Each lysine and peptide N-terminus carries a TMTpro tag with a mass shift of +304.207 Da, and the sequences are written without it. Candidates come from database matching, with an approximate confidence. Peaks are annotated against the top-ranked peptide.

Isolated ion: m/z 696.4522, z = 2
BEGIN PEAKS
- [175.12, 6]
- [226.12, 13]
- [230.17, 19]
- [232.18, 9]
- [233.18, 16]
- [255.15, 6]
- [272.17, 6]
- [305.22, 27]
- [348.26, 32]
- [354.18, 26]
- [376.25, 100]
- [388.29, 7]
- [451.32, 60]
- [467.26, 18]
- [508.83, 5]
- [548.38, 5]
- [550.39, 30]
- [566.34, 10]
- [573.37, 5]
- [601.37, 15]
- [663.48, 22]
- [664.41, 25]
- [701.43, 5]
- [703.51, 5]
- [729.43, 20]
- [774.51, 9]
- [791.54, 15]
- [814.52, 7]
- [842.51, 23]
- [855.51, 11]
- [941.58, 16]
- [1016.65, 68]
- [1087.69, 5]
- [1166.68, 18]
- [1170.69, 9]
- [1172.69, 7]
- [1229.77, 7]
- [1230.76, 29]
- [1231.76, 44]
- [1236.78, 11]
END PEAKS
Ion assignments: 451.32 = y1, 550.39 = y2, 663.48 = y3, 791.54 = y4, 1016.65 = y6, 508.83 = y6 2+, 376.25 = b1, 601.37 = b3, 729.43 = b4, 842.51 = b5, 941.58 = b6, 774.51 = y4-NH3, 348.26 = a1, 573.37 = a3, 701.43 = a4, 814.52 = a5, 226.12 = int(PQ), 354.18 = int(PQQ), 467.26 = int(PQQL), 566.34 = int(PQQLV), 305.22 = intact tag
Suggested sequence: APQQLVK
Estimated confidence: confident
Elemental formula: C51[13C]14H112N12[15N]4O16 | Monoisotopic mass: 1390.8793 Da | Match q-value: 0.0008 | Protein: Msx2-interacting protein (Spen, Q62504) | Location: 3200-3206 | Measured neutral mass: 1390.890 Da

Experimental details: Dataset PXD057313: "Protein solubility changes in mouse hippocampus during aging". Biological source: Mus musculus. Experimental condition: run type: fraction series; material: hippocampus; fraction: 6. Proteins were digested with trypsin. Acquisition details: instrument Orbitrap Exploris 480, fragmentation HCD.